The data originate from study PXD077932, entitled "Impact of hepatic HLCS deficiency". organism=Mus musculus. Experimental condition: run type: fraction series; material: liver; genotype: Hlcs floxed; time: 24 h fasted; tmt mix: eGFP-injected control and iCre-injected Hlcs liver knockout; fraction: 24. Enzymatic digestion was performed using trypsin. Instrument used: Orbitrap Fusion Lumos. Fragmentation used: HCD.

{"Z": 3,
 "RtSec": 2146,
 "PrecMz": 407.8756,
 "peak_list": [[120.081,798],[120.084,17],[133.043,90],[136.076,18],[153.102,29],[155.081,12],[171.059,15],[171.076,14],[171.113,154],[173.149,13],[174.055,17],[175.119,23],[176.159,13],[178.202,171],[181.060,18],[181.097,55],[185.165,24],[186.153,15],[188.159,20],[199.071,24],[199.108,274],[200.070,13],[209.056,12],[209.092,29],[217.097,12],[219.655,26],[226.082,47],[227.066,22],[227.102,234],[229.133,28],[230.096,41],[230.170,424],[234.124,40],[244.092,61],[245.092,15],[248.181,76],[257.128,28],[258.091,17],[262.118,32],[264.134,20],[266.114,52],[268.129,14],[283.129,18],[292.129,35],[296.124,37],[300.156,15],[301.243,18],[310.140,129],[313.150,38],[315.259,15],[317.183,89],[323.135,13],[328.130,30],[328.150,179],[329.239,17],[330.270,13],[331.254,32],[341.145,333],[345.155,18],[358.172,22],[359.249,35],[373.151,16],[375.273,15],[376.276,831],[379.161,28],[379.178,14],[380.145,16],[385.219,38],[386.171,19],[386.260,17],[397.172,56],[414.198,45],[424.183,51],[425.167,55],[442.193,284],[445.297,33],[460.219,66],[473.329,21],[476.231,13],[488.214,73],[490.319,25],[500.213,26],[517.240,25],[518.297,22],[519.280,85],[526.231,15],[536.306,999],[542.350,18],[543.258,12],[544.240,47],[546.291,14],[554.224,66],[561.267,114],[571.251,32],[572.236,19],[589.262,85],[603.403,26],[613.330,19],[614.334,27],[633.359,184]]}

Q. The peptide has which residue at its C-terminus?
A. K = lysine.

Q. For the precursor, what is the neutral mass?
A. 1220.605 Da, which is the difference m/z − 1.00728 multiplied by 3.

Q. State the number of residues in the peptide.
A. Residues: 8.

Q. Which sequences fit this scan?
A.
#1 TPENFPC(cam)K(tmt) - 99%

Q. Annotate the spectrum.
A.
y(1) +K(tmt): 376.276
y(2) +C(cam): 536.306
y(3) +P: 633.359
y(3)^2: 317.183
b(2) +TP: 199.108
b(3) +E: 328.150
b(4) +N: 442.193
b(5) +F: 589.262
y(1)-NH3: 359.249
y(2)-H2O: 518.297
y(2)-NH3: 519.280
b(2)-H2O: 181.097
b(3)-H2O: 310.140
b(4)-H2O: 424.183
b(4)-NH3: 425.167
b(5)-H2O: 571.251
b(5)-NH3: 572.236
a(2): 171.113
a(3): 300.156
a(4): 414.198
a(5): 561.267
internal-PE-H2O: 209.092
internal-EN-H2O: 226.082
internal-PE: 227.102
internal-PC(cam)-CO: 230.096
internal-NF-CO: 234.124
internal-EN: 244.092
internal-PC(cam): 258.091
internal-NF: 262.118
internal-PEN-H2O: 323.135
internal-PEN: 341.145
internal-PENF: 488.214
immonium F: 120.081
immonium C(cam): 133.043
intact tag: 230.170

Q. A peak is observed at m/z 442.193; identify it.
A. Peak at m/z 442.193, assigned b(4): the first 4 residues (TPEN), charge 1+.

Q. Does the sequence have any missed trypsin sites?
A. Zero missed sites.